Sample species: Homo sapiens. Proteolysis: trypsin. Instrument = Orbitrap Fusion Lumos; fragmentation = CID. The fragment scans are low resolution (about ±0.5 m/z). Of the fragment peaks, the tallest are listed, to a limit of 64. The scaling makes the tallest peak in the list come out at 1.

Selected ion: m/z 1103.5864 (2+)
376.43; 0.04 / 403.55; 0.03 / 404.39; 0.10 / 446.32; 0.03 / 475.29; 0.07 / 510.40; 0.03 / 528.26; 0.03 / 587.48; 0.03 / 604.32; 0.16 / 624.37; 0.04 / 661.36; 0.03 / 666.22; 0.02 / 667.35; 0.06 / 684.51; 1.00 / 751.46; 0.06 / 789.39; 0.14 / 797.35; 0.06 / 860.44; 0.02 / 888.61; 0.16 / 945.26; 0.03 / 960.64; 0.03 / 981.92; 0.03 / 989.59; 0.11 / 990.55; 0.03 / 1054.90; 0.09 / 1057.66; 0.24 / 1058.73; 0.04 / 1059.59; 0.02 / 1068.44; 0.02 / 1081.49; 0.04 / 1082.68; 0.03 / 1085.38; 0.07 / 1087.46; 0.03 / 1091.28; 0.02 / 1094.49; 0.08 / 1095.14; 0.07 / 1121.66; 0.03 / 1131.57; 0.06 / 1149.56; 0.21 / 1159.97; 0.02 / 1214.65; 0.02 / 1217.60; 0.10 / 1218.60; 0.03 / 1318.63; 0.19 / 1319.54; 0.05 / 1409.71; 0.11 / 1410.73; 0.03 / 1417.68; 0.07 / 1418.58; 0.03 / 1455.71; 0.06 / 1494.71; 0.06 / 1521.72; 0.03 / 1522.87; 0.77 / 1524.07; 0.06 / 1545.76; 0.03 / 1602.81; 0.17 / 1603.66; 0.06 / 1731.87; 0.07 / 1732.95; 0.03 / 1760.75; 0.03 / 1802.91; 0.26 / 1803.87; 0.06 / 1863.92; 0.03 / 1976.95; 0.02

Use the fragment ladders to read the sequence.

Given a precursor m/z of 1103.5864 and a charge of 2+, the neutral mass equals 2205.158 Da.

Reading from the C-terminal end, the y series starts at water plus a proton (19.018):
y? 587.48: +568.46 = an unresolved gap
y? 684.51: +97.03 = P
y? 797.35: +112.84 = L/I
y? 960.64: +163.29 = Y
y? 1057.66: +97.02 = P
y? 1217.60: +159.94 = C(+57.02)
y? 1318.63: +101.03 = T
y? 1417.68: +99.05 = V
y? 1545.76: +128.08 = Q
y? 1602.81: +57.05 = G
y? 1731.87: +129.06 = E
y? 1802.91: +71.04 = A
Delta mass, final y ion to intact peptide (MH+): 403.26 = V with the terminal +304.21

b ladder (N-terminus first), start = proton (1.007):
b1 404.39: +403.38 = V with the terminal +304.21
b2 475.29: +70.90 = A
b3 604.32: +129.03 = E
b4 661.36: +57.04 = G
b5 789.39: +128.03 = Q
b6 888.61: +99.22 = V
b7 989.59: +100.98 = T
b8 1149.56: +159.97 = C(+57.02)
b10 1409.71: +260.15 = a mass that would fit E + M, or F + L/I, or L/I + M(+15.99), or P + Y
b11 1522.87: +113.16 = L/I
b? 1863.92: +341.05 = an unresolved gap
Remainder from the last b ion to MH+ minus water: 324.23 = an unresolved gap

Between the cleavages of b 1863.92 and y 587.48, by the precursor mass: 244.23 = a mass that would fit D + E, or F + P, or L/I + M, or M(+15.99) + P

Reading, N- to C-terminus: (tmtpro)-VAEGQVTC(cam)PYLP<gap 244.23><gap 324.23> (unresolved stretches are given as masses). Each L may be isoleucine.

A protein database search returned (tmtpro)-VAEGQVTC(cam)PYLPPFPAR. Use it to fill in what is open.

PF accounts for the 244.23 gap (calc. 244.121).
PAR accounts for the 324.23 gap (calc. 324.191).
Calculated mass 2205.158 Da; observed 2205.158 Da.

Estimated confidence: 99%
Explained peaks: 376.43 a1; 404.39 b1; 475.29 b2; 587.48 y5; 604.32 b3; 661.36 b4; 667.35 y6-NH3; 684.51 y6; 789.39 b5; 797.35 y7; 860.44 a6; 888.61 b6; 960.64 y8; 989.59 b7; 990.55 b7 isotope; 1057.66 y9; 1058.73 y9 isotope; 1094.49 prec-H2O²⁺; 1121.66 a8; 1131.57 b8-H2O; 1149.56 b8; 1217.60 y10; 1218.60 y10 isotope; 1318.63 y11; 1319.54 y11 isotope; 1409.71 b10; 1410.73 b10 isotope; 1417.68 y12; 1418.58 y12 isotope; 1494.71 a11; 1522.87 b11; 1545.76 y13; 1602.81 y14; 1603.66 y14 isotope; 1731.87 y15; 1732.95 y15 isotope; 1802.91 y16; 1803.87 y16 isotope; 1863.92 b14